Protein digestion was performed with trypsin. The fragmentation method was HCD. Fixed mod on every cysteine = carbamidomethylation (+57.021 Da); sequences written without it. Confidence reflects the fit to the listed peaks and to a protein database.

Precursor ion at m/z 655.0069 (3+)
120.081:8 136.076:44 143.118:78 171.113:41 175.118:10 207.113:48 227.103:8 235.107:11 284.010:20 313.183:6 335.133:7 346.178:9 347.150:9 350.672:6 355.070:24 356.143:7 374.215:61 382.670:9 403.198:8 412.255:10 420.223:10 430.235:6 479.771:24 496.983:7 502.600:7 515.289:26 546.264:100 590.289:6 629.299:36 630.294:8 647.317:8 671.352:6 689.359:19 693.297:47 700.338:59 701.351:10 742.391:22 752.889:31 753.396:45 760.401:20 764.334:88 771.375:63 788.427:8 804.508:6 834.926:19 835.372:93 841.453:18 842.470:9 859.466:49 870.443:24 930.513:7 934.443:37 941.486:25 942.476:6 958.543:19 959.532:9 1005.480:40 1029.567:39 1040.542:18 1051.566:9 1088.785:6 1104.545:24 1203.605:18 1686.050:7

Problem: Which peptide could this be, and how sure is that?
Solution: GLGGYGAALVVAVAAM(ox)GDAGAR - secure

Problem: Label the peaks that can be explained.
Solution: 546.26 = y6, 835.37 = y9, 764.33 = y8, 143.12 = a2, 771.38 = y9-CH4SO, 374.22 = y4, 700.34 = y8-CH4SO, 859.47 = b10, 693.30 = y7, 136.08 = imm(Y), 171.11 = b2, 1005.48 = y11, 1029.57 = b12, 934.44 = y10, 629.30 = b8-H2O, 1104.55 = y12, 870.44 = y10-CH4SO, 742.39 = b9-H2O, 760.40 = b9, 958.54 = b11, 841.45 = b10-H2O, 1203.61 = y13, 1040.54 = y12-CH4SO, 175.12 = y1, 347.15 = y7^2+, 382.67 = y8^2+, 647.32 = b8, 335.13 = internal GGYG, 350.67 = y8-CH4SO^2+

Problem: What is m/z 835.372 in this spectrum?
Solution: m/z 835.372 is labelled y9, which refers to the last 9 residues (AAMGDAGAR), charge 1+.

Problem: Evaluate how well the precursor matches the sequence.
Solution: Expected m/z 655.0070; deviation -0.2 ppm.